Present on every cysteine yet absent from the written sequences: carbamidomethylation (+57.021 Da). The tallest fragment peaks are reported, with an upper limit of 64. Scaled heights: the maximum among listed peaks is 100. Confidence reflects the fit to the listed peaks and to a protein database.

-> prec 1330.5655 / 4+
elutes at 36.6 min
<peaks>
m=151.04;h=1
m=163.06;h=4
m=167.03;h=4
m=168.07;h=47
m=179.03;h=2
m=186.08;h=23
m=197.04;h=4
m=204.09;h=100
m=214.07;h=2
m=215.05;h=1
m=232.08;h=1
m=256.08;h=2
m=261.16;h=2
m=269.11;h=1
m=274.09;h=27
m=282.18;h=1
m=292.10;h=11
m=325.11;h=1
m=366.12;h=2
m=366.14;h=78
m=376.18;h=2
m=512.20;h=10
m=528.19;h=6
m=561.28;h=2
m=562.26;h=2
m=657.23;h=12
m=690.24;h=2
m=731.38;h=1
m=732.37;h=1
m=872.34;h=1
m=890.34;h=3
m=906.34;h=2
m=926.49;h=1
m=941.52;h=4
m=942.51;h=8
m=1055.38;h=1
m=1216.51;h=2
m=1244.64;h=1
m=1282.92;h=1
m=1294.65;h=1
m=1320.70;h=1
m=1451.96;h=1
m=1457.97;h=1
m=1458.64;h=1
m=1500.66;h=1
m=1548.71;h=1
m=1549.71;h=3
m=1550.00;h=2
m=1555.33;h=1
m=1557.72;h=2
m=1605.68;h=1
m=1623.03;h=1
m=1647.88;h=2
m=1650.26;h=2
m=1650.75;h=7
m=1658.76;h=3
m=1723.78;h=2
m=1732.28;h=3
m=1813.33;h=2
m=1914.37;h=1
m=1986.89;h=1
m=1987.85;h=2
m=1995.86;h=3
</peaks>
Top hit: MHYDQSQPPYYN[Glycan:HexNAc4Hex6Fuc1NeuAc1]VTAM[Oxidation]NVPIAVWNGGK with an M+1 precursor
Conf.: fairly confident, 90%
Next best: -
Modifications: an N-glycan of composition HexNAc4Hex6Fuc1NeuAc1 on N12 and oxidation on M16
Share of listed intensity explained: 79%
Precursor neutral mass: 5318.233 Da (M+1 peak)
Assigned peaks:
* 168.07 = oxonium HexNAc-2H2O
* 186.08 = oxonium HexNAc-H2O
* 204.09 = oxonium HexNAc
* 261.16 = y3
* 269.11 = b2
* 274.09 = oxonium NeuAc-H2O
* 282.18 = PIA internal
* 292.10 = oxonium NeuAc
* 366.14 = oxonium HexHexNAc
* 512.20 = oxonium HexHexNAcFuc
* 528.19 = oxonium Hex2HexNAc
* 561.28 = y5
* 657.23 = oxonium HexHexNAcNeuAc
* 731.38 = y7
* 872.34 = b7-H2O
* 890.34 = b7
* 941.52 = y9
* 1548.71 = Y0++
* 1605.68 = b13-H2O
* 1650.26 = Y1++

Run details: Digestion enzyme: trypsin. Frag. method: HCD.